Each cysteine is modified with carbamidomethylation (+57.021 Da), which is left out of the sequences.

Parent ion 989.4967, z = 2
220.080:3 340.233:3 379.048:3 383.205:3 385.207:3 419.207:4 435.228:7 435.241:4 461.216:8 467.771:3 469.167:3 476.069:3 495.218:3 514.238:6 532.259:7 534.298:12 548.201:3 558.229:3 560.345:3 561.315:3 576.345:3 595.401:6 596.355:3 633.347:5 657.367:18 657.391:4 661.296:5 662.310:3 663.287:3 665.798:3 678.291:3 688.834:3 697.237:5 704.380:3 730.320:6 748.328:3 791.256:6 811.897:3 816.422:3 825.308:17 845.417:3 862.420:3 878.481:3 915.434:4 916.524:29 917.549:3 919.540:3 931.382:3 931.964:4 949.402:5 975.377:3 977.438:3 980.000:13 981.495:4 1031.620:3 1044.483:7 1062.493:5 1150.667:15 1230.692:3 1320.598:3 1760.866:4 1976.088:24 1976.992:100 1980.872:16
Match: SIEMAESNSIPSVVVNSSK, 0.90
Mods: none
Calculated monoisotopic mass: 1976.9725 Da
Intensity explained: 25%
Precursor neutral mass: 1976.979 Da
Specificity: one end was not made by the enzyme
Stretches of unproven order: S1-M4, N8-S9, P11-V14, N16-K19
Ion assignments:
435.23  y4
534.30  y5
916.52  y9
1230.69  y12
461.22  b4
532.26  b5
661.30  b6
748.33  b7
949.40  b9
1062.49  b10
816.42  y16-NH3 2+
1760.87  y17-NH3
514.24  b5-H2O
730.32  b7-H2O
931.38  b9-H2O
1044.48  b10-H2O

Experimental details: The sample is from Arabidopsis thaliana. Conditions of this sample: material: seedlings; time: 10 days; extract: anti-GFP immunoprecipitation. Proteins were subjected to digestion with trypsin. Spectra were acquired by CID fragmentation; the instrument was timsTOF Pro.